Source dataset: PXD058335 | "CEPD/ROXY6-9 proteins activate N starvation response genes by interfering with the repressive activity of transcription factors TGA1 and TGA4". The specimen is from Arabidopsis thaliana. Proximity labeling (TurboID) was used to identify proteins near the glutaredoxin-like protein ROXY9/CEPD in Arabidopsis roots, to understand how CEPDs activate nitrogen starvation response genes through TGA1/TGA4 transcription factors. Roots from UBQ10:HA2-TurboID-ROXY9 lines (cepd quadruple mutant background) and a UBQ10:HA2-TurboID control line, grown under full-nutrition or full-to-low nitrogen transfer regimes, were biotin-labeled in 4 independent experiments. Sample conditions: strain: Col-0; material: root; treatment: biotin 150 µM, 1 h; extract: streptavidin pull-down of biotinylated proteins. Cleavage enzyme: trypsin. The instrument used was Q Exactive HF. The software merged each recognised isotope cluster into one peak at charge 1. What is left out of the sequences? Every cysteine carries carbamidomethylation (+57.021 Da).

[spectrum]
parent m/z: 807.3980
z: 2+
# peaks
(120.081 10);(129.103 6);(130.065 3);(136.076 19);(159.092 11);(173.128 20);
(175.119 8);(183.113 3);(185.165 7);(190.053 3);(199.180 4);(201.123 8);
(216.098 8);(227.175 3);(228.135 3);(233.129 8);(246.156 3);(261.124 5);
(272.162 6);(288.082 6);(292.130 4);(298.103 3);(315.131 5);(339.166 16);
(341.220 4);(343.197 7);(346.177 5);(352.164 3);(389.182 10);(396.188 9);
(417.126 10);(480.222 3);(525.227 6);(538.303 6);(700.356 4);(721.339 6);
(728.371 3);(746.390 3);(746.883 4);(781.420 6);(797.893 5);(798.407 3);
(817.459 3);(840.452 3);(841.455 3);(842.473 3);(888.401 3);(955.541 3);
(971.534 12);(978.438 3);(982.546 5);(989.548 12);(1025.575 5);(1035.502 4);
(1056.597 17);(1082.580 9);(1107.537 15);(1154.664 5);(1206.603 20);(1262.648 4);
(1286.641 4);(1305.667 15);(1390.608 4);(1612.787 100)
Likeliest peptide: S[Formyl]VHGAVIEVFEGDAR
Est. probability: 0.25
Alternative assignments: [Formyl]-SVHGAVIEVFEGDAR (0.15); other (0.60)
Peak assignments (best match):
175.12,y1
246.16,y2
1035.50,y9
1262.65,y12
700.36,y13++
352.16,b3
480.22,b5
798.41,p-H2O++
120.08,Imm-F